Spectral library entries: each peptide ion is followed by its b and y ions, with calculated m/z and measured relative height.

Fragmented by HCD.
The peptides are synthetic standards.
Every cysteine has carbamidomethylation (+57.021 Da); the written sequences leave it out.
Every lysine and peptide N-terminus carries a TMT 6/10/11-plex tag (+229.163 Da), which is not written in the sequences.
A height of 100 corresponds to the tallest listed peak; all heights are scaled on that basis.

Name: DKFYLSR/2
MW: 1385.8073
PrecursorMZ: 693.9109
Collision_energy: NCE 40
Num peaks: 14
175.119 100 y1
262.151 19 y2
345.197 43 b1
375.235 11 y3
506.797 65 b4^2
521.816 86 y6^2
538.298 15 y4
563.339 31 b5^2
606.855 19 b6^2
702.455 16 b2
849.523 20 b3
1012.587 28 b4
1042.625 50 y6
1125.671 14 b5

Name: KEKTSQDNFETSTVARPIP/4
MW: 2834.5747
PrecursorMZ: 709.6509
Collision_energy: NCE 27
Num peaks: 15
116.071 10 y1
502.303 30 b7^3
540.317 10 b8^3
553.346 20 y5
589.340 30 b9^3
632.354 100 b10^3
652.414 20 y6
666.037 60 b11^3
695.047 20 b12^3
728.730 20 b13^3
753.462 20 y7
840.494 20 y8
907.511 20 b18^3
941.541 30 y9
948.028 20 b10^2

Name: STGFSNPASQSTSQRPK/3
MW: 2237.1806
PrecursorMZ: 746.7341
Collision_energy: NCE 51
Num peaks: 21
317.202 48 b1
376.276 25 y1
418.250 26 b2
473.328 100 y2
475.271 78 b3
622.340 54 b4
624.349 2 y9^2
629.430 3 y3
708.394 4 y11^2
709.372 39 b5
757.488 2 y4
823.415 58 b6
844.520 4 y5
920.468 2 b7
945.568 3 y6
991.505 3 b8
1032.600 6 y7
1160.658 2 y8
1247.691 4 y9
1318.728 3 y10
1415.780 4 y11

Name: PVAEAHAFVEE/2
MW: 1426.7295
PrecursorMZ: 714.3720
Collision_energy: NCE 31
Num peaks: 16
277.103 3 y2
376.171 3 y3
417.737 55 b6^2
426.291 1 b2
453.256 100 b7^2
497.328 1 b3
523.240 2 y4
526.790 71 b8^2
576.324 30 b9^2
626.371 8 b4
640.845 22 b10^2
697.408 16 b5
731.336 1 y6
834.467 8 b6
905.504 5 b7
1052.573 2 b8